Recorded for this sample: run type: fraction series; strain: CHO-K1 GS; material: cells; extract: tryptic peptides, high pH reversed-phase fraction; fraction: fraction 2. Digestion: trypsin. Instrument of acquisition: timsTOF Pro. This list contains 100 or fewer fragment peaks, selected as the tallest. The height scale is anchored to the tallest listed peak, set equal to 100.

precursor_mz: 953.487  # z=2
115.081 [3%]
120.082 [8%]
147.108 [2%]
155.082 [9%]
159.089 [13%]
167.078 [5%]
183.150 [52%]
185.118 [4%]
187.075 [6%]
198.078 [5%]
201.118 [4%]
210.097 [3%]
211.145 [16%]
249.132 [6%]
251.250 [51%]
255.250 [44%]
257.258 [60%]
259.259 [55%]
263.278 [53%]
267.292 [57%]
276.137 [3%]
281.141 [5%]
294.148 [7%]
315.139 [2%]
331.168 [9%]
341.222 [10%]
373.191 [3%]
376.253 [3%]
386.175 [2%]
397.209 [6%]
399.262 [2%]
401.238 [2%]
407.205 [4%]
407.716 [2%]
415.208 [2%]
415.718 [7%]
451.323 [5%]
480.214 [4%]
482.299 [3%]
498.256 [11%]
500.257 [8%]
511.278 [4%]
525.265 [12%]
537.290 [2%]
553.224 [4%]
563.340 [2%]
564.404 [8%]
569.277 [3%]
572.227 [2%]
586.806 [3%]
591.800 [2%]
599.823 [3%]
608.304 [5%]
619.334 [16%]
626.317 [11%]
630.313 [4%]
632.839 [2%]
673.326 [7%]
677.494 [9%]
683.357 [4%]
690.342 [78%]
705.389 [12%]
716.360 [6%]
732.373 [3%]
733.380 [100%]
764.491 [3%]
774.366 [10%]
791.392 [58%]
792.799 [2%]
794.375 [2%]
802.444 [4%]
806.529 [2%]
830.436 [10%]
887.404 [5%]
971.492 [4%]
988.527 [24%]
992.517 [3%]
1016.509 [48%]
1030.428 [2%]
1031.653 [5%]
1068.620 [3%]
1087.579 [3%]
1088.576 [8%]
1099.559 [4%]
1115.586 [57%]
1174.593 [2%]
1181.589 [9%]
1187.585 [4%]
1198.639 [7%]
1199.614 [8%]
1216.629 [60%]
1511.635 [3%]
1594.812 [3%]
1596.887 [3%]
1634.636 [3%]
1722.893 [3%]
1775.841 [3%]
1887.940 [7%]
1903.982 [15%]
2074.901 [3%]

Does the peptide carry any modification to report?
Yes; a TMTpro tag on the N-terminus.

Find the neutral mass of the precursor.
By the relation M = (m/z − 1.00728) × 2, M is 1904.959 Da.

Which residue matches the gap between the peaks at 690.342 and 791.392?
Observed difference: 101.050. Matching residue: threonine (T). Residue mass: 101.048.

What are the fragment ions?
294.148 y2 | 480.214 y4 | 690.342 y6 | 791.392 y7 | 376.253 b1 | 619.334 b3 | 733.380 b4 | 830.436 b5 | 1016.509 b6 | 1115.586 b7 | 1216.629 b8 | 276.137 y2-H2O | 673.326 y6-NH3 | 774.366 y7-NH3 | 716.360 b4-NH3 | 1198.639 b8-H2O | 1199.614 b8-NH3 | 1594.812 b12-H2O | 1722.893 b13-H2O | 705.389 a4 | 802.444 a5 | 1087.579 a7 | 183.150 internal PI-CO | 211.145 internal PI | 397.209 internal PIAD | 525.265 internal PIADQ | 120.082 immonium F | 159.089 immonium W

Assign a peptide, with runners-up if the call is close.
[TMTpro]-AENNPWVTPIADQF (confidence 99%)

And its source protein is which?
Ras suppressor protein 1 (Rsu1, G3HN65), residues 213 to 226.

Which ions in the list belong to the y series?
y2, y4, y6 and y7.

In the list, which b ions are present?
b1, b3, b4, b5, b6, b7 and b8.

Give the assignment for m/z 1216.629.
That's b8 at m/z 1216.629, in other words the first 8 residues (AENNPWVT), charge 1+.